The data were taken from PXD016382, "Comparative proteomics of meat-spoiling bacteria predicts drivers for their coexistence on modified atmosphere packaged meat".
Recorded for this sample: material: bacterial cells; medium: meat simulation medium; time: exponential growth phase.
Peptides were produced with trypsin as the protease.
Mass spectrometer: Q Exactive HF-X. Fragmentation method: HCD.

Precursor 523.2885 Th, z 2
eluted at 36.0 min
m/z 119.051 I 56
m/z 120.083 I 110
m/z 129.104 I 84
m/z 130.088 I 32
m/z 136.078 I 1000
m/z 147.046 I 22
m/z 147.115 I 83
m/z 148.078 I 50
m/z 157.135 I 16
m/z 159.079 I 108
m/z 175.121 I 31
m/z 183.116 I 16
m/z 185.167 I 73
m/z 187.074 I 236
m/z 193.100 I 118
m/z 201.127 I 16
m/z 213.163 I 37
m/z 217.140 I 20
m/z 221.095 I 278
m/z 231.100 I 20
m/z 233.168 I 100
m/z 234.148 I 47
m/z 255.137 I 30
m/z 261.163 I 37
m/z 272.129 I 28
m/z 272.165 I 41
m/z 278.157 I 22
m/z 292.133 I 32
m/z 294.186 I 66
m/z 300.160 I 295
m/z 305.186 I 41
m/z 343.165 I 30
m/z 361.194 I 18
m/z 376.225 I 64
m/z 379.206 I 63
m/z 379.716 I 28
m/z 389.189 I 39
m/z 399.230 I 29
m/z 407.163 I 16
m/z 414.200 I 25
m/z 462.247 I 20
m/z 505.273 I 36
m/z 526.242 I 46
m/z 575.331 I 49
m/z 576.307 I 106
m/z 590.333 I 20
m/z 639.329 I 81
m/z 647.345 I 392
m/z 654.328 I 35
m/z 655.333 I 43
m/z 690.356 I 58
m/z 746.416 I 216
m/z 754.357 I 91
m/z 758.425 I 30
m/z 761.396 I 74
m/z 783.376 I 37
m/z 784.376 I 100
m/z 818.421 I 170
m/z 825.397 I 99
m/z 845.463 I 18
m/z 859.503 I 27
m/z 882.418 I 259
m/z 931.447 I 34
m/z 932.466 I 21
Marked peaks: y7+ at 647.345 | b3+ at 300.160 | b2+ at 187.074 | y8+ at 746.416 | a2+ at 159.079 | y6+ at 576.307 | y1-H2O+ at 129.104 | y1+ at 147.115 | y4+ at 376.225 | y2+ at 234.148 | y3+ at 305.186 | a3+ at 272.165 | y5+ at 505.273 | y1-NH3+ at 130.088 | AAEA internal at 343.165 | b4+ at 399.230 | AAE internal at 272.129 | y9+ at 859.503
Leading candidate: DALVAAEAASK - very strong
Elemental formula: C44H76N12O17
Theoretical neutral mass: 1044.5451 Da
Precursor error: +16.5 ppm
Bonds covered: 9 of 10
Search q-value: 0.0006
Order taken from the database: D1-A2